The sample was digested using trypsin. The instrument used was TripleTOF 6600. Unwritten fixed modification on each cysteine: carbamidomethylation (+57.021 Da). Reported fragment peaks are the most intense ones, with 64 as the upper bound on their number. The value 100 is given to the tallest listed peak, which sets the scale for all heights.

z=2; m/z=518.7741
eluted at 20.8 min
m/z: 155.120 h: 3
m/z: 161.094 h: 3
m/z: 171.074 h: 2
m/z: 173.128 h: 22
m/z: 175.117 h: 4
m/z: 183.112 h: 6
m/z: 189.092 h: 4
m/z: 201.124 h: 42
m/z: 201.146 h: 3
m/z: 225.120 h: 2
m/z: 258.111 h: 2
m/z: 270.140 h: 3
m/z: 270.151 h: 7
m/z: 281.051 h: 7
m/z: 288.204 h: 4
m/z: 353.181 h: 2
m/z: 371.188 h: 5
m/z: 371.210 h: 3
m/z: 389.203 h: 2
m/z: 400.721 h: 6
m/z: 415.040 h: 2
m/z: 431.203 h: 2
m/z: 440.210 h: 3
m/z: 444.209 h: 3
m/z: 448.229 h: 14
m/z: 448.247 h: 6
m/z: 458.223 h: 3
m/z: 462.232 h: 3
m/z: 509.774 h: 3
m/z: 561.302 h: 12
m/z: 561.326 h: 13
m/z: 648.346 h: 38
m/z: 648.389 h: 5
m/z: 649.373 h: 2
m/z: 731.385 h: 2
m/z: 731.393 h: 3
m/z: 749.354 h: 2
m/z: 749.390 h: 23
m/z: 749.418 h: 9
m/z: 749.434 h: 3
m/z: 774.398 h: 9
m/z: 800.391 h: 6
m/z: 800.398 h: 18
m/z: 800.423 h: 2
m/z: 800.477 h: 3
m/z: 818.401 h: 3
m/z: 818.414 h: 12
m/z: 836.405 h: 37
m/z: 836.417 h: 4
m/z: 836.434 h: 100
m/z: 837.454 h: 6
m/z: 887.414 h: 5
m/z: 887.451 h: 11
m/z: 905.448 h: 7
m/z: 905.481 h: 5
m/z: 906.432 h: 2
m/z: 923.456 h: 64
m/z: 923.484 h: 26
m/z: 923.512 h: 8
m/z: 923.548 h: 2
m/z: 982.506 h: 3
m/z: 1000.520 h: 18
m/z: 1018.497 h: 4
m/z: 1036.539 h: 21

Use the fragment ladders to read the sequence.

Given a precursor m/z of 518.7741 and a charge of 2+, the neutral mass equals 1035.534 Da.

In the y series, reading runs from the C-terminus and begins at water plus a proton (19.018):
y1 175.117: +156.099 = R
y2 288.204: +113.087 = L/I
y3 448.229: +160.025 = C(+57.02)
y4 561.326: +113.097 = L/I
y5 648.346: +87.020 = S
y6 749.390: +101.044 = T
y7 836.434: +87.044 = S
y8 923.456: +87.022 = S
From the final y ion to the whole peptide (MH+): 113.08 = L/I

b fragments, read from the N-terminus, starting with one proton (1.007):
b2 201.124: +200.117 = a mass that would fit L/I + S, or T + V
b4 389.203: +188.079 = a mass that would fit G + M, or S + T
b? 749.354: +360.151 = a gap, left open
From the last b ion up to MH+ less water: 269.18 = a mass that would fit L/I + R

We match the spectrum to ISSTSLCLR, calculated mass 1035.538 Da. The masses do not tell L from I, so that choice is not read from the ladders.

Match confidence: 99%
Assigned peaks: 173.128 = a2 | 175.117 = y1 | 183.112 = b2-H2O | 201.124 = b2 | 270.140 = b3-H2O | 288.204 = y2 | 371.188 = b4-H2O | 389.203 = b4 | 431.203 = y3-NH3 | 448.229 = y3 | 458.223 = b5-H2O | 462.232 = y8++ | 509.774 = precursor-H2O++ | 561.326 = y4 | 648.346 = y5 | 731.385 = y6-H2O | 749.354 = b7 | 749.390 = y6 | 818.414 = y7-H2O | 836.434 = y7 | 905.448 = y8-H2O | 906.432 = y8-NH3 | 923.456 = y8 | 1036.539 = precursor